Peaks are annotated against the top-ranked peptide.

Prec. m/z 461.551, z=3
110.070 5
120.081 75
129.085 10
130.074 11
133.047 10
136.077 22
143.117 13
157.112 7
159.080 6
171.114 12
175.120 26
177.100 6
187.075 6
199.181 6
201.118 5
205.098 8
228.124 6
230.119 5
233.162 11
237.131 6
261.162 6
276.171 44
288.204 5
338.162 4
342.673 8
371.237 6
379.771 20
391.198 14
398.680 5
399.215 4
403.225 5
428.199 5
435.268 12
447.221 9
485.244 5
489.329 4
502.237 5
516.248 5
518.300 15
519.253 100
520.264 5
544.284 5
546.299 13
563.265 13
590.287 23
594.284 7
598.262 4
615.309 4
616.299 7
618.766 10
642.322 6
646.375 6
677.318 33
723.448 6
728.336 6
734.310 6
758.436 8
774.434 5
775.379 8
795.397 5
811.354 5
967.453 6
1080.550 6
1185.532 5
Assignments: 175.120 (y1 +R); 276.171 (y2 +T); 391.198 (y3 +D); 519.253 (y5 +GA); 590.287 (y6 +A); 677.318 (y7 +S); 261.162 (b2 +FL); 447.221 (b4 +EG); 546.299 (b5 +V); 130.074 (y2-NH3++); 502.237 (y5-NH3); 233.162 (a2); 518.300 (a5); 120.081 (immonium F)
Sequence: FLEGVC[+57.0215]SAGADTR [99%]
Elemental formula: C57H91N17O21S | Share of listed intensity explained: 52% | Precursor neutral mass: 1381.631 Da

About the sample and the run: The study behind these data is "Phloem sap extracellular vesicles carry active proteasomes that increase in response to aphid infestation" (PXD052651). Species of origin: Cucumis melo var. momordica. The sample: material: phloem sap extracellular vesicles. Digestion enzyme: trypsin. Analysis was carried out on TripleTOF 5600.